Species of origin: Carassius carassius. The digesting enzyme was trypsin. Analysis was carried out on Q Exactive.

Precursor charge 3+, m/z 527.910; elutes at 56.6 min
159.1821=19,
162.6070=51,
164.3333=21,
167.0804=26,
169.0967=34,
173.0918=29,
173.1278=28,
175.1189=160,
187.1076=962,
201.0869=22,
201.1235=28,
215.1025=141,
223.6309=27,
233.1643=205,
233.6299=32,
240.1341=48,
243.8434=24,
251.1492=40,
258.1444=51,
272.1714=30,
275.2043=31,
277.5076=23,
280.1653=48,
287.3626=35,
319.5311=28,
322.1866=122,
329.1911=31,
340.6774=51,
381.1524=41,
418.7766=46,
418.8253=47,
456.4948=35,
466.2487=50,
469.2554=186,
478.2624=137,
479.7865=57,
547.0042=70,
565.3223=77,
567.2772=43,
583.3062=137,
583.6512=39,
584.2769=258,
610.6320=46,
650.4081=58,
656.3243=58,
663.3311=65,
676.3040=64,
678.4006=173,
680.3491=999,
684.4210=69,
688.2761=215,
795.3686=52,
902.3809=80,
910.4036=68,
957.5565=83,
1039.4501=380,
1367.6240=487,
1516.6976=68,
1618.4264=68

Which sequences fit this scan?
{"DVAEKEDDPNFFR": 0.99}

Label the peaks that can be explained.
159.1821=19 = unassigned,
162.6070=51 = unassigned,
164.3333=21 = unassigned,
167.0804=26 = unassigned,
169.0967=34 = unassigned,
173.0918=29 = int. AE-CO,
173.1278=28 = unassigned,
175.1189=160 = y1,
187.1076=962 = a2,
201.0869=22 = int. AE,
201.1235=28 = unassigned,
215.1025=141 = b2,
223.6309=27 = unassigned,
233.1643=205 = unassigned,
233.6299=32 = unassigned,
240.1341=48 = unassigned,
243.8434=24 = unassigned,
251.1492=40 = unassigned,
258.1444=51 = a3,
272.1714=30 = unassigned,
275.2043=31 = unassigned,
277.5076=23 = unassigned,
280.1653=48 = unassigned,
287.3626=35 = unassigned,
319.5311=28 = unassigned,
322.1866=122 = y2,
329.1911=31 = unassigned,
340.6774=51 = y5++,
381.1524=41 = unassigned,
418.7766=46 = unassigned,
418.8253=47 = unassigned,
456.4948=35 = unassigned,
466.2487=50 = unassigned,
469.2554=186 = y3,
478.2624=137 = unassigned,
479.7865=57 = unassigned,
547.0042=70 = unassigned,
565.3223=77 = unassigned,
567.2772=43 = unassigned,
583.3062=137 = y4,
583.6512=39 = unassigned,
584.2769=258 = y9++,
610.6320=46 = unassigned,
650.4081=58 = unassigned,
656.3243=58 = unassigned,
663.3311=65 = y5-NH3,
676.3040=64 = unassigned,
678.4006=173 = unassigned,
680.3491=999 = y5,
684.4210=69 = unassigned,
688.2761=215 = unassigned,
795.3686=52 = y6,
902.3809=80 = b8,
910.4036=68 = y7,
957.5565=83 = unassigned,
1039.4501=380 = y8,
1367.6240=487 = y11,
1516.6976=68 = unassigned,
1618.4264=68 = unassigned